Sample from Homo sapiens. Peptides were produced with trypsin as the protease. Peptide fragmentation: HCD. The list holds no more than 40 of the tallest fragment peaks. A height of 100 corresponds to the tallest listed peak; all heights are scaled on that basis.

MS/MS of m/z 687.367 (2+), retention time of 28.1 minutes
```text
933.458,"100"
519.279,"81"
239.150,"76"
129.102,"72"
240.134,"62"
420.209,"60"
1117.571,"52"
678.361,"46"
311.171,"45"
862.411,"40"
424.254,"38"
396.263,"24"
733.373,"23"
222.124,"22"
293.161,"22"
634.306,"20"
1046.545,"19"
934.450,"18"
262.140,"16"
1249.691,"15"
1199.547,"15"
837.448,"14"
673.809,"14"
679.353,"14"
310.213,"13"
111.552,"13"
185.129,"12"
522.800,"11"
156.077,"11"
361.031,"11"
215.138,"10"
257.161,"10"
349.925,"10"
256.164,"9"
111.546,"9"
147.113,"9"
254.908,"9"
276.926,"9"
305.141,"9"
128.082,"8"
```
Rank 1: QKAIAEVDVGTDK, 99%
PTMs: none | Formula: C58H100N16O22 | Calculated monoisotopic mass: 1372.7198 Da | Source protein: DNA-directed RNA polymerase II subunit GRINL1A (POLR2M, P0CAP2) | Location: 86-98 | Residues whose order the peaks leave open: Q1-K2, G10-T11
Marked peaks:
m/z 933.458: y9
m/z 519.279: y5
m/z 239.150: b2-H2O
m/z 129.102: y1-H2O
m/z 240.134: b2-NH3
m/z 420.209: y4
m/z 1117.571: y11
m/z 678.361: p-H2O(2+)
m/z 311.171: b3-NH3
m/z 862.411: y8
m/z 424.254: b4-NH3
m/z 733.373: y7
m/z 634.306: y6
m/z 1046.545: y10
m/z 262.140: y2
m/z 837.448: b8-H2O
m/z 185.129: int. AI
m/z 257.161: b2
m/z 256.164: int. AIA
m/z 147.113: y1